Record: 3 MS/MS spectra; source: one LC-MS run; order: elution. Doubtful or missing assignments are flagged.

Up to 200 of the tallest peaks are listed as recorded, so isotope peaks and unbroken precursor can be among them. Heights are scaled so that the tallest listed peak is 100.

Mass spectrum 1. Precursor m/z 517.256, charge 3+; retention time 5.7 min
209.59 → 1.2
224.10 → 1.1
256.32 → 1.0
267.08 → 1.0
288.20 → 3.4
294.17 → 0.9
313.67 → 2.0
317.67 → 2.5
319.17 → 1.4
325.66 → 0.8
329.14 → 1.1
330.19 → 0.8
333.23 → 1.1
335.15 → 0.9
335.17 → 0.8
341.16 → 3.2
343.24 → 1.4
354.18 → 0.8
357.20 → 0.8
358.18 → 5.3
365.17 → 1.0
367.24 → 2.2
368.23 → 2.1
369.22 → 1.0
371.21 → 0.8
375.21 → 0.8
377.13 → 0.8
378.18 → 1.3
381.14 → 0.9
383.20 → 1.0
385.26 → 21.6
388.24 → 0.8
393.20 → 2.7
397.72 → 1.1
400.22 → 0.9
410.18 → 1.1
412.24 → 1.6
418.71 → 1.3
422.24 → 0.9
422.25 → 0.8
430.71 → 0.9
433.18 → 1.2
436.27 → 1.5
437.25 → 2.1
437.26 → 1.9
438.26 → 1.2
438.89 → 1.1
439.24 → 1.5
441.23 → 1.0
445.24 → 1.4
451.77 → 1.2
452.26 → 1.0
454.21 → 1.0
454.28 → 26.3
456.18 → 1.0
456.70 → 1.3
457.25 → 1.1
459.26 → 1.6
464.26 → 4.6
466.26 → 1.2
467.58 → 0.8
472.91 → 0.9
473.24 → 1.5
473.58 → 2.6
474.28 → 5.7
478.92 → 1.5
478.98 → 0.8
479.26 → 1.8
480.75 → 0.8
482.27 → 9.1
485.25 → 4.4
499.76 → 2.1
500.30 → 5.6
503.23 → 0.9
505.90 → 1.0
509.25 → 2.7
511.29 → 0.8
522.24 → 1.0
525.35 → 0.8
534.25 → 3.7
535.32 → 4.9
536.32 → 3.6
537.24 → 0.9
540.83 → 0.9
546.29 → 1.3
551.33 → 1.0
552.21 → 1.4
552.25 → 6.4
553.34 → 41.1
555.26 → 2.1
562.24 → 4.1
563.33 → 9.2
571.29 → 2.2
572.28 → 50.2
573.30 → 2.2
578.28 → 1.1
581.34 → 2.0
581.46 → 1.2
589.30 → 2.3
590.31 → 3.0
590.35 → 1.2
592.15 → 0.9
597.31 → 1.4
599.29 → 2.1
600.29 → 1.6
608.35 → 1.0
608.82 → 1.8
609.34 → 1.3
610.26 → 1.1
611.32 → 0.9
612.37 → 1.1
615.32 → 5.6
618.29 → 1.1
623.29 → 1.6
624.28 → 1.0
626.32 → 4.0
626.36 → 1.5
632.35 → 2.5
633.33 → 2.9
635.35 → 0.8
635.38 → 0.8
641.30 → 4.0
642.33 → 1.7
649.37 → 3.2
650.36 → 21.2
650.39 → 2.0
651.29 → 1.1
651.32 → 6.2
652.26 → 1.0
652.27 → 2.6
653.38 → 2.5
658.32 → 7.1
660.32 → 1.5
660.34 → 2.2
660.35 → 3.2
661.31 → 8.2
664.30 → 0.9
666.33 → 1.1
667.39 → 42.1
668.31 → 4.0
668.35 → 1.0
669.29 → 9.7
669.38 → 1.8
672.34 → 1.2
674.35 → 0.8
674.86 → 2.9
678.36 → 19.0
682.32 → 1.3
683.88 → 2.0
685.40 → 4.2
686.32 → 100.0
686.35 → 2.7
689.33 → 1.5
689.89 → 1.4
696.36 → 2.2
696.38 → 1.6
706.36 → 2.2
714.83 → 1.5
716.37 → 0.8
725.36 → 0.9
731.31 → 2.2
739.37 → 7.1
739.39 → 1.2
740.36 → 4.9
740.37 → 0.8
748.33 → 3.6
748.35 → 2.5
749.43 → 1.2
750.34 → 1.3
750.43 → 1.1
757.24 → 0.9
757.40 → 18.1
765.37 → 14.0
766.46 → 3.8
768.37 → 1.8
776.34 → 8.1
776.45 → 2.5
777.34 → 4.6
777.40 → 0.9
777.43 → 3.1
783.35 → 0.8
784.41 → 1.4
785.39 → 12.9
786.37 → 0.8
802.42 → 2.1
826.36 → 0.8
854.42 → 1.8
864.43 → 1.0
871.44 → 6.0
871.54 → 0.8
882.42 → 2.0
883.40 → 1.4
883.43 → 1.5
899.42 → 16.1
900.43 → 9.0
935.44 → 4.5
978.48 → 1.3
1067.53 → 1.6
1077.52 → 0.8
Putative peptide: SNRVDNVNVS[Phospho]PLR - 99%
Ions assigned:
288.20	y2
385.26	y3
552.25	y4
651.32	y5
765.37	y6
864.43	y7
978.48	y8
358.18	b3
457.25	b4
572.28	b5
686.32	b6
785.39	b7
393.20	b7++
899.42	b8
499.76	b9++
368.23	y3-NH3
454.28	y4-H3PO4
534.25	y4-H2O
553.34	y5-H3PO4
667.39	y6-H3PO4
748.33	y6-NH3
766.46	y7-H3PO4
666.33	y11-NH3++
341.16	b3-NH3
439.24	b4-H2O
555.26	b5-NH3
668.31	b6-H2O
669.29	b6-NH3
335.15	b6-NH3++
768.37	b7-NH3
882.42	b8-NH3
1067.53	b10-H3PO4
330.19	a3
658.32	a6
871.44	a8
329.14	VDN internal
371.21	RVD internal
485.25	NRVD internal
883.43	b8-NH3 M+1
900.43	b8 M+1

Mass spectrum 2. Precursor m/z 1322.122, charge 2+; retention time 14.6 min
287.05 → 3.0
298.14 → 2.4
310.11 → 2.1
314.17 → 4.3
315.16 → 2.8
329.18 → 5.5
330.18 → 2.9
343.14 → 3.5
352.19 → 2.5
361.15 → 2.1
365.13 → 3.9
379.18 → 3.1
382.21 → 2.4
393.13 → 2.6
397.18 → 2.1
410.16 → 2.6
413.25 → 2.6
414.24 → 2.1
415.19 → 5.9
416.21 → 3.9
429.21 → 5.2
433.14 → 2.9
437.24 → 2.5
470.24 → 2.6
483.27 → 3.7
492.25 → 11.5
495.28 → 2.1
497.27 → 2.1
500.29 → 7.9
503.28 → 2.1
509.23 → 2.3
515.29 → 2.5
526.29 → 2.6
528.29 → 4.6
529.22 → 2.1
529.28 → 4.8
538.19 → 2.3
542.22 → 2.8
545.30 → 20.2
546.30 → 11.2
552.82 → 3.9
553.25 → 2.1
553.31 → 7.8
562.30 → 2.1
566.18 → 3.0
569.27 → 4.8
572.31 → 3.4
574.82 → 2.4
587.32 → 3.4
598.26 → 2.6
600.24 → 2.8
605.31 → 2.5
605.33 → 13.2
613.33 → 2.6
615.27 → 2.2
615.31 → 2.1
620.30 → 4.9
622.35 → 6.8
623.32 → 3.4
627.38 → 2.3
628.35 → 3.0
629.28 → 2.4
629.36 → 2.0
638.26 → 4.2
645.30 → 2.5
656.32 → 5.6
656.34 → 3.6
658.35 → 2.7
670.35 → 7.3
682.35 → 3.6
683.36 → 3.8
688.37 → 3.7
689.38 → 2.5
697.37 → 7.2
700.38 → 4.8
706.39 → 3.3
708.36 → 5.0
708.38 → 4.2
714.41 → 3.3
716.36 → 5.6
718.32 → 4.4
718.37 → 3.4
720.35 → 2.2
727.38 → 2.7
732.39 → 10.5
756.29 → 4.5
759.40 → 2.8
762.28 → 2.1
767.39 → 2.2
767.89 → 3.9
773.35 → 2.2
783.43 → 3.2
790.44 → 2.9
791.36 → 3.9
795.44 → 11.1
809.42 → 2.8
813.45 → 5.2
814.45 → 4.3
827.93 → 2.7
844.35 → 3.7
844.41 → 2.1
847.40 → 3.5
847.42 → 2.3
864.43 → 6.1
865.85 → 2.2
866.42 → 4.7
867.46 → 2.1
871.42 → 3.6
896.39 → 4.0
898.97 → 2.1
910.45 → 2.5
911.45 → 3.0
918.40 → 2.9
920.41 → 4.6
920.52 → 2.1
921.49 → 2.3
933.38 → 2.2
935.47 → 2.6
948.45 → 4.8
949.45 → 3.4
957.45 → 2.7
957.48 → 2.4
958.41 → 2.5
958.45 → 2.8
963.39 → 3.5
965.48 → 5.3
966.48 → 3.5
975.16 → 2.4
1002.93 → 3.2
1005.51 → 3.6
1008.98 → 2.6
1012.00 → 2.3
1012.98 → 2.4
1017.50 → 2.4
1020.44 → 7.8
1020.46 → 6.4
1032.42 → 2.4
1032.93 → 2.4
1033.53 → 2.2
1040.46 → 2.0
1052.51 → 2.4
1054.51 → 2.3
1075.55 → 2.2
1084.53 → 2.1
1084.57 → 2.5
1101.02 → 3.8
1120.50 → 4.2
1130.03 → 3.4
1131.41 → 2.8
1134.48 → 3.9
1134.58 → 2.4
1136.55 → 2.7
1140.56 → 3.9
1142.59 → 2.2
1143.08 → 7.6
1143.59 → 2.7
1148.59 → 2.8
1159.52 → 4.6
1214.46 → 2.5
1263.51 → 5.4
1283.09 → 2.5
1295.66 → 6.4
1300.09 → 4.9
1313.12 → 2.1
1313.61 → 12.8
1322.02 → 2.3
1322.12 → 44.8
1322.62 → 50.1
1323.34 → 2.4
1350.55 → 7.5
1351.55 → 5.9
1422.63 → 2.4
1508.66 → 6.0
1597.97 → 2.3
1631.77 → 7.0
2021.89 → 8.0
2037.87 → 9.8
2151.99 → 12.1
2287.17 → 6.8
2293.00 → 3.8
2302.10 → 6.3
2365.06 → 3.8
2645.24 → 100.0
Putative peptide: NTLYLQM[Oxidation]SSLKSEDTALYYC[Carbamidomethyl]AR - 60% or none of these - 40%
Ions assigned:
2151.99	y18
329.18	b3
492.25	b4
605.33	b5
1054.51	b9
1295.66	b11
2021.89	y17-NH3
587.32	b5-H2O
716.36	b6-NH3
1313.12	p-H2O++
1313.61	p-NH3++
1322.12	p++
1322.62	p++ M+1

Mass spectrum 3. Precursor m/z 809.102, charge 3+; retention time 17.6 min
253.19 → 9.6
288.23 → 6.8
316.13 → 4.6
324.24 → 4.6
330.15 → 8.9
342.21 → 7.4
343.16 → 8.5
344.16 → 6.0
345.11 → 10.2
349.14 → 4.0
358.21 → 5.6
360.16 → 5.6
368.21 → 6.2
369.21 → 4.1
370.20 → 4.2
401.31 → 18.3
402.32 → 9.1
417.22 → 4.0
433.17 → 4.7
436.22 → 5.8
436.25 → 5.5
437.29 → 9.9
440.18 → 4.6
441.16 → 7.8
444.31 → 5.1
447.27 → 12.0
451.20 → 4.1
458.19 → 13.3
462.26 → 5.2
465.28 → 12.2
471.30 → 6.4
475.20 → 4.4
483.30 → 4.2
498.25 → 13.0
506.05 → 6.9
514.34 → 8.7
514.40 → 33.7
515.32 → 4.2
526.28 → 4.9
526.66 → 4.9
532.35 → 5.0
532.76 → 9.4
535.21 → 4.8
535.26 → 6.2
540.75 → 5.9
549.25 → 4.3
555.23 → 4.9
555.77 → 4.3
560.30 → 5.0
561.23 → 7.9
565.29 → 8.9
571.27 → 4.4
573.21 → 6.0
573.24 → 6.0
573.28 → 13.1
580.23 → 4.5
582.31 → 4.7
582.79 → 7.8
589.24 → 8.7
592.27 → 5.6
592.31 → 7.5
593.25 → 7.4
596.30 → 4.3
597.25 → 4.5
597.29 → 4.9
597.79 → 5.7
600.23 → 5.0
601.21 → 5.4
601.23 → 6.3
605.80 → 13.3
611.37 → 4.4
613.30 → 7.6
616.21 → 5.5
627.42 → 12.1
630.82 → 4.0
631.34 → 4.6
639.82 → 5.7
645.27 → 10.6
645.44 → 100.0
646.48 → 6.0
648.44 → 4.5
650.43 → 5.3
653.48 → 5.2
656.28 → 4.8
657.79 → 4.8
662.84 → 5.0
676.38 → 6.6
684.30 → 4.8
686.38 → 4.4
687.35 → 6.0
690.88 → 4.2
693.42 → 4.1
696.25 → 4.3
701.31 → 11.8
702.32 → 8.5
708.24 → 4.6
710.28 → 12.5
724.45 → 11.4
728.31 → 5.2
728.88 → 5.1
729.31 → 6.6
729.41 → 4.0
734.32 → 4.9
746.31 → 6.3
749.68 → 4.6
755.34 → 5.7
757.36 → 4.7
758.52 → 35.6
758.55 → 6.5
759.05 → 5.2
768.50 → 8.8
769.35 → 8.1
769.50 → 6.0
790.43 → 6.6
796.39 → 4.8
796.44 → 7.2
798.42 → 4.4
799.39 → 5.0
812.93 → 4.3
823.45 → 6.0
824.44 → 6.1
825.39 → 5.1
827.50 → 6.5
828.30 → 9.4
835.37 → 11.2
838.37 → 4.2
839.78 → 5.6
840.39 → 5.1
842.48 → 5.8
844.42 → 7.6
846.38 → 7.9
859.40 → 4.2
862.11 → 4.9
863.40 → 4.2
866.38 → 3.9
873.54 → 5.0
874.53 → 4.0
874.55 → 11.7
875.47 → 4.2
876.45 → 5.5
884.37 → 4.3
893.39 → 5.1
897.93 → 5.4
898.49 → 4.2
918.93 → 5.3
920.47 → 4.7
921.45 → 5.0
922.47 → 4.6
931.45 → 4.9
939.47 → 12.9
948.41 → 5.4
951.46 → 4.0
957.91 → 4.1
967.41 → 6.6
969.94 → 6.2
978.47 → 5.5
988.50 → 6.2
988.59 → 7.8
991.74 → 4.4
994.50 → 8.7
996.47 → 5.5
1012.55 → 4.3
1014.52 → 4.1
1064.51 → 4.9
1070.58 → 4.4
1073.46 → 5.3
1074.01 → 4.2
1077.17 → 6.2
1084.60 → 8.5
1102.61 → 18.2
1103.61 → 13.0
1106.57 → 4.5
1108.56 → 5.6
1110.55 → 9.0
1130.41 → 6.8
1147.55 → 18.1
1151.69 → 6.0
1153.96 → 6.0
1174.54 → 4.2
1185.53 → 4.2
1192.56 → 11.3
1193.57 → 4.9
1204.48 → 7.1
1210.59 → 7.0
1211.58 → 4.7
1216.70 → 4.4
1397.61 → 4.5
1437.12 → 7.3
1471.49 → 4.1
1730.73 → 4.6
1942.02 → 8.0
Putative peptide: unknown

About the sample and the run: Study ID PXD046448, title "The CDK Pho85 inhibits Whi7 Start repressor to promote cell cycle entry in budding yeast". The sample comes from Saccharomyces cerevisiae. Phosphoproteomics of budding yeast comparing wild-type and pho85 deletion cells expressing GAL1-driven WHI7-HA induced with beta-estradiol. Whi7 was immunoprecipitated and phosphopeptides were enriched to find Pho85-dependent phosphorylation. Experimental condition: genotype: wild type. Cleavage enzyme: trypsin.